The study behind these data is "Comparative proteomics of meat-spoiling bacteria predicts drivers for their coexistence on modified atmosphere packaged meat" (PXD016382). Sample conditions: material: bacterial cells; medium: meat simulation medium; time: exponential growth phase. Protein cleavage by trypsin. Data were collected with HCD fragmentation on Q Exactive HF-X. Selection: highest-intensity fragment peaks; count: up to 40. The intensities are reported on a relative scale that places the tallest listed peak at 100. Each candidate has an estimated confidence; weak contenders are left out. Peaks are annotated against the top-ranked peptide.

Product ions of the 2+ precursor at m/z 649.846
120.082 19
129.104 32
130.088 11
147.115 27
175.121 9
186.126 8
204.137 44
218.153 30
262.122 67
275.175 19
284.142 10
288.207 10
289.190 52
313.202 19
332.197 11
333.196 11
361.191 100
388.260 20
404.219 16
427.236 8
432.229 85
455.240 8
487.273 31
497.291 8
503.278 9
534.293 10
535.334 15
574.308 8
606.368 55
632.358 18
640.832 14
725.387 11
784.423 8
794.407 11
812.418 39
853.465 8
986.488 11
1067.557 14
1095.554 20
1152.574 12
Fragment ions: 129.104 is a2+ | 130.088 is y1-NH3+ | 147.115 is y1+ | 186.126 is y2-H2O+ | 204.137 is y2+ | 313.202 is b3+ | 455.240 is b9++ | 487.273 is y4+ | 497.291 is b5+ | 574.308 is y5+ | 725.387 is b7+ | 784.423 is a8+ | 794.407 is b8-H2O+ | 812.418 is b8+ | 986.488 is y9+ | 1067.557 is a10+ | 1095.554 is b10+ | 1152.574 is b11+
First choice: VGRPSPMSPWGK (0.99)
PTMs: none
Elemental formula: C58H91N17O15S
Termini: one end was not made by the enzyme
Order taken from the database: V1-R3, P4-S5, P6-M7